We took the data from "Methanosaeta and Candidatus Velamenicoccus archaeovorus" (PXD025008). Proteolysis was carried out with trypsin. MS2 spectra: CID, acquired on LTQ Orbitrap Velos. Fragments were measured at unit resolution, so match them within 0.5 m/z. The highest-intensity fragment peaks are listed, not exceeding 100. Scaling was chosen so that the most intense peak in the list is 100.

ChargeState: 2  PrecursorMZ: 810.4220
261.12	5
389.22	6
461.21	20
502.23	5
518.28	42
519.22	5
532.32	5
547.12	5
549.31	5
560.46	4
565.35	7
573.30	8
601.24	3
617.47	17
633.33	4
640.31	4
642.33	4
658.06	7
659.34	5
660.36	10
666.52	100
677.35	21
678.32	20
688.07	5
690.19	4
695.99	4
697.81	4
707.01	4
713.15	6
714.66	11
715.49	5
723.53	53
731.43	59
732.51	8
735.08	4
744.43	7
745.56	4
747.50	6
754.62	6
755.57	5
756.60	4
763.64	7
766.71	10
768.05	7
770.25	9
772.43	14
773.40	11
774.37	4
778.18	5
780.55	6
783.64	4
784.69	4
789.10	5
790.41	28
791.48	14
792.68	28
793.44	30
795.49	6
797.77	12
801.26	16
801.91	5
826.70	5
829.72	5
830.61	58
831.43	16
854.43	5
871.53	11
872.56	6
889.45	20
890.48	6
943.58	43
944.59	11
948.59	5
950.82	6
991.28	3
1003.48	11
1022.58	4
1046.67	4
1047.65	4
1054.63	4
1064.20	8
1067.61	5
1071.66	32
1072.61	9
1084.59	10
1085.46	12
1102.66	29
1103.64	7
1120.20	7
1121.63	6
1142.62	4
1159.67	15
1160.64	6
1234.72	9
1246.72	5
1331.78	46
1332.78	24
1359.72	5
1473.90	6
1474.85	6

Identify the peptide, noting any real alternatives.
1. SSNPYQIVNVGSLNK: 0.99

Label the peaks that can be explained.
461.21 y4, 518.28 y5, 519.22 y5 M+1, 532.32 b5-17, 549.31 b5, 617.47 y6, 659.34 b6-18, 660.36 b6-17, 666.52 y12^2+, 677.35 b6, 714.66 y13-18^2+, 723.53 y13^2+, 731.43 y7, 732.51 y7 M+1, 772.43 b7-18, 790.41 b7, 791.48 b7 M+1, 801.26 precursor-18^2+, 830.61 y8, 831.43 y8 M+1, 871.53 b8-18, 889.45 b8, 890.48 b8 M+1, 943.58 y9, 944.59 y9 M+1, 1003.48 b9, 1054.63 y10-17, 1071.66 y10, 1072.61 y10 M+1, 1084.59 b10-18, 1102.66 b10, 1103.64 b10 M+1, 1142.62 b11-17, 1159.67 b11, 1160.64 b11 M+1, 1234.72 y11, 1246.72 b12, 1331.78 y12, 1332.78 y12 M+1, 1359.72 b13, 1473.90 b14, 1474.85 b14 M+1

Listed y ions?
y4, y5, y6, y7, y8, y9, y10, y11, y12 and y13.